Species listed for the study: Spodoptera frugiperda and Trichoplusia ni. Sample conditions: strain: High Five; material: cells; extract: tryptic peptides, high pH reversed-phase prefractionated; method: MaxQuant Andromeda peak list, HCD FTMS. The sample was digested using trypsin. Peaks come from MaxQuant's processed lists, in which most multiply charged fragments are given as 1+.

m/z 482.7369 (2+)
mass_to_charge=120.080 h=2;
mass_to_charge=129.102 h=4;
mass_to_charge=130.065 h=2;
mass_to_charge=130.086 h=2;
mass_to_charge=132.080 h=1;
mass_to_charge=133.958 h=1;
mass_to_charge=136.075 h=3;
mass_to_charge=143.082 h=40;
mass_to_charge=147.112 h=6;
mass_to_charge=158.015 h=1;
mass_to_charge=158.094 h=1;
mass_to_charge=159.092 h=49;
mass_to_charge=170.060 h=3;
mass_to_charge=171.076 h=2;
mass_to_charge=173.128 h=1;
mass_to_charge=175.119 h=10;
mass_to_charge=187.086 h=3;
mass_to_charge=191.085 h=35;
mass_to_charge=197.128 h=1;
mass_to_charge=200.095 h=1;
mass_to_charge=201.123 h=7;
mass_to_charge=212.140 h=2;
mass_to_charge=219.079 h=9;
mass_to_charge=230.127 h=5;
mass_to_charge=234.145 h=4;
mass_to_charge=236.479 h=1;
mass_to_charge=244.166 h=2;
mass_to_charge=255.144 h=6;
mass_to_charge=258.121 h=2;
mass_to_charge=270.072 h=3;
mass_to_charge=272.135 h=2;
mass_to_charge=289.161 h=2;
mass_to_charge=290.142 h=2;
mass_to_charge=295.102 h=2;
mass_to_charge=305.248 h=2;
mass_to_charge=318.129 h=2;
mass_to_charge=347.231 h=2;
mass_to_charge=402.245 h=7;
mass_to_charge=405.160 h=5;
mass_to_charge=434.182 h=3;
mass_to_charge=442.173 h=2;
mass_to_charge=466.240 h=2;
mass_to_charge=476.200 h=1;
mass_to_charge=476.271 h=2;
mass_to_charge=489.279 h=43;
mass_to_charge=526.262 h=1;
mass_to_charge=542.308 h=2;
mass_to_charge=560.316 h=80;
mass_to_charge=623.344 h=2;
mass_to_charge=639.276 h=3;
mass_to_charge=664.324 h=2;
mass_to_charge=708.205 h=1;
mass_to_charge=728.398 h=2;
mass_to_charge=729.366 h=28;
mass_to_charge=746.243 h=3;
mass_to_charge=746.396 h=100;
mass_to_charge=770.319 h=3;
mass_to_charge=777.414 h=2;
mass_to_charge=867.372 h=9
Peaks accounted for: 746.396 = y6; 560.316 = y5; 159.092 = imm(W); 489.279 = y4; 191.085 = a2; 729.366 = y6-NH3; 175.119 = y1; 219.079 = b2; 402.245 = y3; 201.123 = int. SL; 230.127 = int. WA-CO; 405.160 = b3; 272.135 = y2-NH3; 258.121 = int. WA; 289.161 = y2; 318.129 = int. MW; 542.308 = y5-H2O; 476.200 = b4; 173.128 = int. SL-CO; 158.094 = y1-NH3
Candidates, best first:
1. SMWASLNR | confident
Modifications: none
Chemical formula: C41H65N13O12S
Calculated mass: 963.4596 Da
Explained intensity: 75%
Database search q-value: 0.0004
Protein's organism: Trichoplusia ni